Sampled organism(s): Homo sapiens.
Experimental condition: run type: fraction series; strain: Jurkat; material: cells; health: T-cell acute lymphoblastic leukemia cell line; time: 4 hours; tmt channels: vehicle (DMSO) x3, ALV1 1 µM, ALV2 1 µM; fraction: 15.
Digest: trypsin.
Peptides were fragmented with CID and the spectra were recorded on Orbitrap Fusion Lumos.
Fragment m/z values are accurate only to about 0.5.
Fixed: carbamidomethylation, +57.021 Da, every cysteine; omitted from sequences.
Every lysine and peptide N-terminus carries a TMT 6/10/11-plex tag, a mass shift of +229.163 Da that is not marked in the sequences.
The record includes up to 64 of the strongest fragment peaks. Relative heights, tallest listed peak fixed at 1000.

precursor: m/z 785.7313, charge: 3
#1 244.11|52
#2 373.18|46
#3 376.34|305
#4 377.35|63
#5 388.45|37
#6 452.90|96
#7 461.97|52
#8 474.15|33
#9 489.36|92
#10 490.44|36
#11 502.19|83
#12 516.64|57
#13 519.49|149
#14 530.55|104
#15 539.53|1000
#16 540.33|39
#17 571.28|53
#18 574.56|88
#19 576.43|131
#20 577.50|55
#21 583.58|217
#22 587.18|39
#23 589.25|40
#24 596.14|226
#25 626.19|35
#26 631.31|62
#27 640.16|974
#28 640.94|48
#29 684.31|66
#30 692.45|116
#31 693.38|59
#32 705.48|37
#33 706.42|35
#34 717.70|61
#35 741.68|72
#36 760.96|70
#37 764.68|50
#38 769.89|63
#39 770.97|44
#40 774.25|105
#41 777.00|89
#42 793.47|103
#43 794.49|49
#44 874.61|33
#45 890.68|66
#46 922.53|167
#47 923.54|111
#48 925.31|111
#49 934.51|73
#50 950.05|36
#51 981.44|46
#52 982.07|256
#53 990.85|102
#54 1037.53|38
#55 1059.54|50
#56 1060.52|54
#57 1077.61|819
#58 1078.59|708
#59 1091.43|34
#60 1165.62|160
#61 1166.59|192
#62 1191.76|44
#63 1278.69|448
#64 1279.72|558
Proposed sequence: YADLTEDQLPS[+27.9949]CESLK
Confidence: high, 85%
Other possibilities: anything else (very low, 15%)
Theoretical neutral mass: 2354.1717 Da | Mass error: +0.1 ppm | Explained intensity: 72% | Backbone bonds with an ion: 11 of 15 | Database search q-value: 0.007 | Protein: Phosphoglycerate mutase 1 (PGAM1, P18669) | Protein positions: 142-157 | Protein's organism: Homo sapiens | Order taken from the database: A2-L4, P10-C12
Peak assignments: 376.34 = y1, 377.35 = y1 13C, 489.36 = y2, 490.44 = y2 13C, 519.49 = b7^2+, 539.53 = y7^2+, 574.56 = b8-H2O^2+, 576.43 = y3, 577.50 = y3 13C, 583.58 = b8^2+, 596.14 = y8^2+, 640.16 = b9^2+, 692.45 = b4, 693.38 = b4 13C, 705.48 = y4, 793.47 = b5, 794.49 = b5 13C, 890.68 = b13^2+, 922.53 = b6, 923.54 = b6 13C, 982.07 = y15^2+, 990.85 = b15^2+, 1037.53 = b7, 1059.54 = y7-H2O, 1060.52 = y7-NH3, 1077.61 = y7, 1078.59 = y7 13C, 1165.62 = b8, 1278.69 = b9